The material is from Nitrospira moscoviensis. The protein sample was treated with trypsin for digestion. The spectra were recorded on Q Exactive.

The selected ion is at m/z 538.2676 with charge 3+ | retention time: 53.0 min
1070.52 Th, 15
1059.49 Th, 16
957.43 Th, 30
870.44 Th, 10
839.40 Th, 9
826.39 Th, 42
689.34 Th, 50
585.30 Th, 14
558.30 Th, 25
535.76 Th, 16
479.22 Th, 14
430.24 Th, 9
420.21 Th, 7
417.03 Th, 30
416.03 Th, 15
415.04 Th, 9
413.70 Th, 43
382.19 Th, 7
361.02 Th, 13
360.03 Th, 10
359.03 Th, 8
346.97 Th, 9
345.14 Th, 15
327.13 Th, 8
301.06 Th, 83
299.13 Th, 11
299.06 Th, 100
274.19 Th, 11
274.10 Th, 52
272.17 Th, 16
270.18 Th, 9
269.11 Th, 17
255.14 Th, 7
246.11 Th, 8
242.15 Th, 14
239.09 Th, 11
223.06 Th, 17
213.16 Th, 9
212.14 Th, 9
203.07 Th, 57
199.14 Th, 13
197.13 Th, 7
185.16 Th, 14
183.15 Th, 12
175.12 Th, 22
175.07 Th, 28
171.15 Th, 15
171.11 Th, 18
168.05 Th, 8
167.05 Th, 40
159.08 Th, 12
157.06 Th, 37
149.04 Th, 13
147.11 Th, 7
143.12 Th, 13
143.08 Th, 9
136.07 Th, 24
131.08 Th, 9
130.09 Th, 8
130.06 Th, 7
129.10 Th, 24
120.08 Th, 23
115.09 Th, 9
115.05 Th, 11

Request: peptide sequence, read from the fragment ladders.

For precursor m/z 538.2676 and charge 3+: neutral mass 1611.781 Da.

y ladder, starting at 19.018 for water plus a proton, read from the C-terminus:
y1 175.12: +156.10 = R
y2 272.17: +97.05 = P
y4 430.24: +158.07 = a gap consistent with A + S, or G + T
y5 558.30: +128.06 = Q
y6 689.34: +131.04 = M
y7 826.39: +137.05 = H
y8 957.43: +131.04 = M
y9 1070.52: +113.09 = L/I
Subtract the last y ion from the whole peptide (MH+): 542.27 = a gap of unknown composition

From a start of one proton (1.007), the b ions read from the N-terminal end:
b2 203.07: +202.06 = a gap consistent with A + M, or D + S
b3 274.10: +71.03 = A
b4 345.14: +71.04 = A

Joining the ladders at b 345.14 and y 1070.52: 198.14 = possibly V + V

Sequence with mass gaps: <gap 202.06>AA<gap 198.14>LMHMQ<gap 158.07>PR. Mass does not tell L from I, so L stands for either.

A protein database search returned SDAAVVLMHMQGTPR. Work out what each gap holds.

SD accounts for the 202.06 gap (calc. 202.059).
VV accounts for the 198.14 gap (calc. 198.137).
GT accounts for the 158.07 gap (calc. 158.069).
Whole peptide: calculated 1611.786 Da, measured 1611.781.

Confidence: almost certain
Identified fragments:
- b2, 203.07
- b3, 274.10
- y6, 689.34
- y7++, 413.70
- y7, 826.39
- y8, 957.43
- a2, 175.07
- y5, 558.30
- y1, 175.12
- y9++, 535.76
- y2, 272.17
- y9, 1070.52
- b4, 345.14
- y8++, 479.22
- internal AAV, 242.15
- y10++, 585.30
- y4, 430.24
- internal AVV, 270.18
- a3, 246.11
- b4-H2O, 327.13
- y2-NH3, 255.14
- internal LMH, 382.19